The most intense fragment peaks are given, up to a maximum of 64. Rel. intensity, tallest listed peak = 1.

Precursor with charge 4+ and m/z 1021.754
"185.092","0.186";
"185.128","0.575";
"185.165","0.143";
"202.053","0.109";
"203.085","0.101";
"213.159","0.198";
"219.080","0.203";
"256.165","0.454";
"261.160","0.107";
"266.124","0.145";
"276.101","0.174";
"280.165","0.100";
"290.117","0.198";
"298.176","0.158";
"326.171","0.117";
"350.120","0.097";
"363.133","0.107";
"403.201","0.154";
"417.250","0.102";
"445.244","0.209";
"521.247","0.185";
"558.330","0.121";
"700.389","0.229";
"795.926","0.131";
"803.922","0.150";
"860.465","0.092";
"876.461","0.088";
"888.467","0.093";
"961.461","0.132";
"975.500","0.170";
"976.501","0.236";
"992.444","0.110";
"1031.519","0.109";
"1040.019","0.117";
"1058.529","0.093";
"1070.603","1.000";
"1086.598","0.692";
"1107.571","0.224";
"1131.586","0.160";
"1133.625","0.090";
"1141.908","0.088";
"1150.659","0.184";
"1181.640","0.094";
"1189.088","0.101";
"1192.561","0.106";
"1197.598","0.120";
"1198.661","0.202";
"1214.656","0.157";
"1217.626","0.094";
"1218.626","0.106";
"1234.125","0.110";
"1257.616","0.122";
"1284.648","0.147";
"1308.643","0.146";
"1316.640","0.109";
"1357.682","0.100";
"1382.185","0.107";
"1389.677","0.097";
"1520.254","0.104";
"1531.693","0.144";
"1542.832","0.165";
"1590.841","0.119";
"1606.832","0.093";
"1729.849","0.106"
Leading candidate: IAAM[Oxidation]M[Oxidation]QSPSIFIFTHDSIGLGEDGPTHQPIEQLAMLR (prob. 0.90)
Formula: C179H283N47O56S3
Backbone bonds with an ion: 11 of 36
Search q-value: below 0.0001
Organism: Chlorobaculum tepidum
Peak labels:
1070.603 → y9
185.128 → b2
256.165 → b3
445.244 → internal PSIF
1198.661 → y10
290.117 → internal AAM[Oxidation]
1131.586 → y21++
298.176 → internal PSI
403.201 → b4
795.926 → y14++
1257.616 → y23++
558.330 → internal PSIFI
1590.841 → y14
1031.519 → y19++
363.133 → internal M[Oxidation]QS
1189.088 → y22++
280.165 → internal PSI-H2O
1181.640 → y10-NH3
860.465 → y7
Another precursor seems to contribute: VLIM[Oxidation]STDVAHSLADAFGVELSSTPVEVEK/3 at m/z 1020.85, with b2 213.159, y6 700.389, y8 888.467, y9 975.500, y11 1217.626

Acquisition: Material from Chlorobaculum tepidum TLS was analysed. Sample conditions: material: whole cell lysate; time: 20 hours post incubation. Digestion enzyme: trypsin. Fragmentation mode: HCD.